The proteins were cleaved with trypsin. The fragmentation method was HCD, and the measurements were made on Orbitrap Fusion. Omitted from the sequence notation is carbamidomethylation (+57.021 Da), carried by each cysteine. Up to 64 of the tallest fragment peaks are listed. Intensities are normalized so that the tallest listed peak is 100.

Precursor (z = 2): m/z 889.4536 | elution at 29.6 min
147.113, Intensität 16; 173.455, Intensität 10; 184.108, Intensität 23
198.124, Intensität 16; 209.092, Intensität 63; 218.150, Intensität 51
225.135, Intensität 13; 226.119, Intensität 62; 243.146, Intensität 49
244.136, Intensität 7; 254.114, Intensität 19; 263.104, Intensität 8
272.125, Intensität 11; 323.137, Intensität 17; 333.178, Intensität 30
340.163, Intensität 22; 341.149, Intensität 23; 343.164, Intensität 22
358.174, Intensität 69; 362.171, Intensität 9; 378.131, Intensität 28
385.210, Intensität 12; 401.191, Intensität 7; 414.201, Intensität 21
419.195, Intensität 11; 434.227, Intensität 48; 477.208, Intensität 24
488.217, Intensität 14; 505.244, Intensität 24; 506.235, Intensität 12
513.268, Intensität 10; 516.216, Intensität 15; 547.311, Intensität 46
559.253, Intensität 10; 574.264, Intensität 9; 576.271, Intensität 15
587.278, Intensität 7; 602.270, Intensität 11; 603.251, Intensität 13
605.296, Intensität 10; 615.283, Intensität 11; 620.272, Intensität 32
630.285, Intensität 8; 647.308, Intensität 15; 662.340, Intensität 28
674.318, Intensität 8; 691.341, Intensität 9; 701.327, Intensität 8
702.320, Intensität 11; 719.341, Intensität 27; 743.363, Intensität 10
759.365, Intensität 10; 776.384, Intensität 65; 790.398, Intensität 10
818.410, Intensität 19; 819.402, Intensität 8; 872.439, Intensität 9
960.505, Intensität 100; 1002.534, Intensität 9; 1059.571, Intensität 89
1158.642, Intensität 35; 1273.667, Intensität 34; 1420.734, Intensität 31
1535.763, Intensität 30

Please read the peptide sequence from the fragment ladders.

The precursor is at m/z 889.4536, its charge is 2+, and its neutral mass is 1776.893 Da.

y series, read from the C-terminus, starting from water plus a proton (19.018):
y1 147.113: +128.095 = K
y2 218.150: +71.037 = A
y3 333.178: +115.028 = D
y4 434.227: +101.049 = T
y5 547.311: +113.084 = L/I
y6 662.340: +115.029 = D
y7 776.384: +114.044 = N
y9 960.505: +184.121 = a gap that may be A + L/I (this step gives no order)
y10 1059.571: +99.066 = V
y11 1158.642: +99.071 = V
y12 1273.667: +115.025 = D
y13 1420.734: +147.067 = F
y14 1535.763: +115.029 = D
End of the y ladder to MH+: 242.14 = a gap that may be E + L/I, or K + N (this step gives no order)

From the N-terminus, the b series, with one proton (1.007) as its origin:
b2 243.146: +242.139 = a gap that may be E + L/I, or K + N (this step gives no order)
b3 358.174: +115.028 = D
b4 505.244: +147.070 = F
b5 620.272: +115.028 = D
b6 719.341: +99.069 = V
b7 818.410: +99.069 = V
b9 1002.534: +184.124 = a gap that may be A + L/I (this step gives no order)

What the steps support is [gap 242.139]DFDVV[gap 184.124]NDLTDAK; they leave the rest open. Leu and Ile weigh the same, so both are written L.

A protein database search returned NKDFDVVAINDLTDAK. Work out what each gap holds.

242.139 = NK (calculated 242.138)
184.124 = AI (calculated 184.121)
Its calculated mass is 1776.889 Da, and the precursor gives 1776.893.

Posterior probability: 99%
Ion assignments:
- y1, 147.113
- y2, 218.150
- b2-H2O, 225.135
- b2-NH3, 226.119
- b2, 243.146
- internal DF, 263.104
- y3, 333.178
- b3-H2O, 340.163
- b3-NH3, 341.149
- internal IND, 343.164
- b3, 358.174
- internal FDV, 362.171
- internal DFD, 378.131
- internal DVVA, 385.210
- internal AIND, 414.201
- y4, 434.227
- b4-NH3, 488.217
- b4, 505.244
- y5, 547.311
- b5-NH3, 603.251
- b5, 620.272
- y6, 662.340
- a6, 691.341
- b6-H2O, 701.327
- b6-NH3, 702.320
- b6, 719.341
- y7-NH3, 759.365
- y7, 776.384
- b7, 818.410
- y8-NH3, 872.439
- y9, 960.505
- b9, 1002.534
- y10, 1059.571
- y11, 1158.642
- y12, 1273.667
- y13, 1420.734
- y14, 1535.763